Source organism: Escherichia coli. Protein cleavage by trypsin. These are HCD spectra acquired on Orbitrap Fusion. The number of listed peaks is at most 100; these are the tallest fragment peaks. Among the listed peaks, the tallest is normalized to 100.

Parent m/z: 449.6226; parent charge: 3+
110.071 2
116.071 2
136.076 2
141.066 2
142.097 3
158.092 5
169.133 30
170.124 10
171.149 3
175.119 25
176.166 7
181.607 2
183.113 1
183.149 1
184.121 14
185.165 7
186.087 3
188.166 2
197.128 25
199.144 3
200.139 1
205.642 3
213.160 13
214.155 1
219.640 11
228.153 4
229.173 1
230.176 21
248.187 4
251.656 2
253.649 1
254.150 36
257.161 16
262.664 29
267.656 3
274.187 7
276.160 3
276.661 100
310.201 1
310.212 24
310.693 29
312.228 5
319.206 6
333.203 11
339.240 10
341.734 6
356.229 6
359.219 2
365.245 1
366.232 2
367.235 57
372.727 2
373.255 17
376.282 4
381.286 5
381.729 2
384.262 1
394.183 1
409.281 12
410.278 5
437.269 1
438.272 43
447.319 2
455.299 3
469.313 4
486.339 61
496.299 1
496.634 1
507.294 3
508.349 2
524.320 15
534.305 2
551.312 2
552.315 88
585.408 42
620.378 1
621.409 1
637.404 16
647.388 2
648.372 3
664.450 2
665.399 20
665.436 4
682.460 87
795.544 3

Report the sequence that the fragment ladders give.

Precursor: m/z 449.6226; charge: 3+; neutral mass: 1345.846 Da.

From a start of water plus a proton (19.018), the y ions read from the C-terminal end:
y1 175.119: +156.101 = R
y2 274.187: +99.068 = V
y3 373.255: +99.068 = V
y4 486.339: +113.084 = L/I
y5 585.408: +99.069 = V
y6 682.460: +97.052 = P
y7 795.544: +113.084 = L/I
MH+ minus the last y ion: 551.31 = an unread stretch

b-ion ladder, read starting at the N-terminus, from a single proton (1.007):
b1 367.235: +366.228 = H with the terminal +229.16
b2 438.272: +71.037 = A
b3 552.315: +114.043 = N
b4 665.399: +113.084 = L/I

[+229.1629]-HANLPVLVVR is the matched peptide, and its calculated mass is 1345.840 Da. The masses do not tell L from I, so that choice is not read from the ladders.

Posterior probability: 99%
Fragment matches: 110.071 is imm(H); 158.092 is y1-NH3; 169.133 is int(PV-CO); 171.149 is int(VV-CO); 175.119 is y1; 184.121 is b1²⁺; 185.165 is int(VL-CO); 186.087 is int(AN); 197.128 is int(PV); 199.144 is int(VV); 213.160 is int(VL); 219.640 is b2²⁺; 257.161 is y2-NH3; 267.656 is b3-H2O²⁺; 274.187 is y2; 276.661 is b3²⁺; 310.212 is int(LPV); 312.228 is int(VLV); 333.203 is b4²⁺; 339.240 is a1; 341.734 is y6²⁺; 356.229 is y3-NH3; 367.235 is b1; 372.727 is b5-H2O²⁺; 373.255 is y3; 381.729 is b5²⁺; 409.281 is int(PVLV); 410.278 is a2; 438.272 is b2; 455.299 is y8²⁺; 469.313 is y4-NH3; 486.339 is y4; 508.349 is int(PVLVV); 524.320 is a3; 534.305 is b3-H2O; 552.315 is b3; 585.408 is y5; 637.404 is a4; 647.388 is b4-H2O; 648.372 is b4-NH3; 665.399 is b4; 665.436 is y6-NH3; 682.460 is y6; 795.544 is y7